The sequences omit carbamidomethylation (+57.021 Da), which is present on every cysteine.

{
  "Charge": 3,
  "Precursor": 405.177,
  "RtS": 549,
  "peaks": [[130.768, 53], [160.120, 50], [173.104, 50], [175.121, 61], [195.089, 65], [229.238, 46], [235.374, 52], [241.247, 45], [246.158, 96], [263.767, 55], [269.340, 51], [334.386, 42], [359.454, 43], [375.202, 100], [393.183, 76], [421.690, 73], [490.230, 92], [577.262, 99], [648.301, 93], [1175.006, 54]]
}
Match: NQEGHASDEAR
Probability: 0.99
Mods: none | Intensity explained: 58% | Bond coverage: 8 of 10 | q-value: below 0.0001 | Measured neutral mass: 1212.509 Da | Order taken from the database: N1-E3
Assigned peaks: y1 at 175.121, y2 at 246.158, y3 at 375.202, y4 at 490.230, y5 at 577.262, y6 at 648.301, y7^2 at 393.183, y8^2 at 421.690, GH internal at 195.089

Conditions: Proteins were subjected to digestion with trypsin. How were the spectra acquired? On Orbitrap Exploris 480, using HCD.